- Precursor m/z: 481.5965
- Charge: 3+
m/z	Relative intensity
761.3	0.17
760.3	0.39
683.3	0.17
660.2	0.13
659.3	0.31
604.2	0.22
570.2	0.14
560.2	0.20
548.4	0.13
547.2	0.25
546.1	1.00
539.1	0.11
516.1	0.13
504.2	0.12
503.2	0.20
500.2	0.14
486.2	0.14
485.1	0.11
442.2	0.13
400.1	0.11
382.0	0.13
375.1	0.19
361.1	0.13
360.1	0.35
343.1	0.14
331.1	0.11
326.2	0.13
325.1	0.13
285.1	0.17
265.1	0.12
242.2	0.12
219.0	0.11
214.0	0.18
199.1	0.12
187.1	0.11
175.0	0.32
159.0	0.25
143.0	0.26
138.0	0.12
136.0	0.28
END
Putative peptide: AAAVEQLTIWGQR
Estimated confidence: 99%
Alternatives: none close
Modifications: none | Elemental formula: C64H103N19O19 | Mass error: -0.1 ppm | Cleavages seen: 9 of 12 | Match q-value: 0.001 | Protein: Signal recognition particle receptor FtsY (ftsY, Q118A5) | Location: 391-403 | Precursor neutral mass: 1441.768 Da | Order not shown by the fragments: V4-E5, G11-Q12
Identified fragments: 546.1 = y4; 760.3 = y6; 360.1 = y3; 175.0 = y1; 659.3 = y5; 143.0 = b2; 547.2 = y4 13C; 159.0 = imm W; 214.0 = b3; 683.3 = b7; 761.3 = y6 13C; 285.1 = y2-H2O or a4; 343.1 = y3-NH3; 570.2 = b6; 442.2 = b5; 660.2 = y5 13C

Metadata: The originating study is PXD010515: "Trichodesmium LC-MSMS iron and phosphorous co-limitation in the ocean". The sample was obtained from Trichodesmium erythraeum IMS101. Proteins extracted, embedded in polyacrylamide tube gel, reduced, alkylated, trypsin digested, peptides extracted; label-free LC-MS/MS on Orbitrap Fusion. Protein cleavage by trypsin. MS/MS acquired on Orbitrap Fusion. Fragment tolerance: 0.5 m/z.